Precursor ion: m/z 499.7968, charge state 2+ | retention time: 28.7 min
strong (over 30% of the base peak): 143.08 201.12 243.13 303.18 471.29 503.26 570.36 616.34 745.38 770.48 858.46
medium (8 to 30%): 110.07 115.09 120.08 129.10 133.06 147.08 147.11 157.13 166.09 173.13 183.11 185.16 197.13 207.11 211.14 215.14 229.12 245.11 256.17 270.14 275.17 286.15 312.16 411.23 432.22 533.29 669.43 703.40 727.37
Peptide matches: {"EVTVVPVAGK": "confident"}
PTMs: none
Molecular formula: C45H79N11O14
Error: -1.7 ppm
Backbone bonds with an ion: 6 of 9
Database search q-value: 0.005
Identified fragments:
129.10  y1-H2O
147.11  y1
201.12  a2
229.12  b2
275.17  y3
312.16  b3-H2O
411.23  b4-H2O
471.29  y5
570.36  y6
669.43  y7
770.48  y8

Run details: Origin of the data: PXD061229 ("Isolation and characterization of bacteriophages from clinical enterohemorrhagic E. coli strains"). Sample conditions: organism: Escherichia phage; strain: phi419; material: CsCl-purified phage particles; shiga toxin gene: stx2a present. The digestion used trypsin. Which instrument and fragmentation? Orbitrap Fusion Lumos and HCD.